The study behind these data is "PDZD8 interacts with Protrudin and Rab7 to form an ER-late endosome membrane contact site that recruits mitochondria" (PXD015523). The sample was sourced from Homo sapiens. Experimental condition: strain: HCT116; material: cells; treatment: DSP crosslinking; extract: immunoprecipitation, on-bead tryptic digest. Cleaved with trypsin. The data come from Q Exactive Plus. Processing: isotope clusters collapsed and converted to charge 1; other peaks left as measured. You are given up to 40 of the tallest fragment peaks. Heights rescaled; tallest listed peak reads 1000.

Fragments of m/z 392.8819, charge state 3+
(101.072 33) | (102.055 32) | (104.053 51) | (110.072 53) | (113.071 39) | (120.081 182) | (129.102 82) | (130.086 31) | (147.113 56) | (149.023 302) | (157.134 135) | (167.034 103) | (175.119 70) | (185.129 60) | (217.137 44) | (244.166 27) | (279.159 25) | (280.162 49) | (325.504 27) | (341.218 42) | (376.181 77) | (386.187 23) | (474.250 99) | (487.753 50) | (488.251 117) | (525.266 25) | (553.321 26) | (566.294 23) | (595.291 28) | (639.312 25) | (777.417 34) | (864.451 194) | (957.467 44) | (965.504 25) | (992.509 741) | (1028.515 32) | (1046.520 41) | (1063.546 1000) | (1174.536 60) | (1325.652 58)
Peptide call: LAQSFRPAMR
Assignment confidence: confident, 99%
Formula: C51H85N17O13S
Calculated mass: 1175.6233 Da
Share of listed intensity explained: 65%
Taxon: Homo sapiens
Order taken from the database: F5-R6, P7-M9
Fragment ions: immonium Q at 101.072; immonium M at 104.053; immonium F at 120.081; a2 at 157.134; y1 at 175.119; b2 at 185.129; y4 at 474.250; y8-18^2+ at 487.753; y6 at 777.417; y7 at 864.451; y8 at 992.509; y9-17 at 1046.520; y9 at 1063.546